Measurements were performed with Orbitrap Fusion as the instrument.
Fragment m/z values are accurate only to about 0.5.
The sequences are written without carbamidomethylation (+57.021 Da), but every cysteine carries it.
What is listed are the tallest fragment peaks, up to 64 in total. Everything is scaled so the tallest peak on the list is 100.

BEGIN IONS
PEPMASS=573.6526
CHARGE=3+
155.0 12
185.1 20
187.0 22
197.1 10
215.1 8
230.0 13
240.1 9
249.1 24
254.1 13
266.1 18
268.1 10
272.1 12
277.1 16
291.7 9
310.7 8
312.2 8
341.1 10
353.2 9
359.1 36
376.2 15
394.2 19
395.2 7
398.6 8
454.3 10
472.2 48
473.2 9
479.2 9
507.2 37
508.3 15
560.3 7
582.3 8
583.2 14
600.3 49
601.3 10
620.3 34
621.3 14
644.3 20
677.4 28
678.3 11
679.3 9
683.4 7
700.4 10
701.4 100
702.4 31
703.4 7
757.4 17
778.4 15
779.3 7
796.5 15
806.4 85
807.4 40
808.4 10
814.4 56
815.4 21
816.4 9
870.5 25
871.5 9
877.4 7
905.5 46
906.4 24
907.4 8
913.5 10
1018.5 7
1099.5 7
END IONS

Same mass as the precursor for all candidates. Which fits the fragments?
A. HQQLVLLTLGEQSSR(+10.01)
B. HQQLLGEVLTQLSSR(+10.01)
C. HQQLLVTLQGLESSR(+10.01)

The answer is B.

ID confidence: high, 99%
Peak labels: 185.1 y1, 249.1 b2-17, 254.1 y2-18 or b4(2+), 266.1 b2, 272.1 y2, 310.7 b5(2+), 341.1 y3-18, 359.1 y3, 376.2 b3-18, 394.2 b3, 454.3 y4-18, 472.2 y4, 473.2 y4 iso1, 507.2 b4, 508.3 b4 iso1, 560.3 b10(2+), 582.3 y5-18, 583.2 y5-17, 600.3 y5, 601.3 y5 iso1, 620.3 b5, 621.3 b5 iso1, 677.4 b6, 678.3 b6 iso1, 683.4 y6-18, 701.4 y6, 702.4 y6 iso1, 796.5 y7-18, 806.4 b7, 807.4 b7 iso1, 814.4 y7, 815.4 y7 iso1, 877.4 a8, 905.5 b8, 906.4 b8 iso1, 913.5 y8, 1018.5 b9, 1099.5 y10